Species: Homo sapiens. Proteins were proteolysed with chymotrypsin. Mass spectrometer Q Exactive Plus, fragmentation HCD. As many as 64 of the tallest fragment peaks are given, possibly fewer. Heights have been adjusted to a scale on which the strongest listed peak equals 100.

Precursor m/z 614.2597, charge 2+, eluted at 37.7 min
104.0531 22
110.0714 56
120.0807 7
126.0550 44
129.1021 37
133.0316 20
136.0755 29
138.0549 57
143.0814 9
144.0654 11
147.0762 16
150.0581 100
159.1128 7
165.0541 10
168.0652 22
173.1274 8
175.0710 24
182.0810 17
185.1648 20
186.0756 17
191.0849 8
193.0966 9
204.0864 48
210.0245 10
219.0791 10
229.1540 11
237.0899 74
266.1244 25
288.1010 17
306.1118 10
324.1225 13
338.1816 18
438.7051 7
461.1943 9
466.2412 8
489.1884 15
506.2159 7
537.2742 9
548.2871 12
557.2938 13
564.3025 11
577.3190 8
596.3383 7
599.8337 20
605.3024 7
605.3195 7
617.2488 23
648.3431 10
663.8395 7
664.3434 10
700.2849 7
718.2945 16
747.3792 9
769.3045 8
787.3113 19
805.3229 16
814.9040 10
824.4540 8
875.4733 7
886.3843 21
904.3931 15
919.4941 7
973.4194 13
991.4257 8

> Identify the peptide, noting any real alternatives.
GYMHQTSVSSM
Probability: 0.99

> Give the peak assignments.
y1 +M 150.0581; y2 +S 237.0899; y3 +S 324.1225; b4 489.1884; b5 +Q 617.2488; b6 +T 718.2945; b7 +S 805.3229; b8 +V 904.3931; b9 +S 991.4257; y2-H2O 219.0791; y3-H2O 306.1118; b6-H2O 700.2849; b7-H2O 787.3113; b8-H2O 886.3843; b9-H2O 973.4194; a2 193.0966; a4 461.1943; SS-CO internal 147.0762; SS internal 175.0710; HQ internal 266.1244; M immonium 104.0531; H immonium 110.0714; Y immonium 136.0755

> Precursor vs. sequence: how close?
The deviation from the calculated m/z of 614.2603 is -0.9 ppm.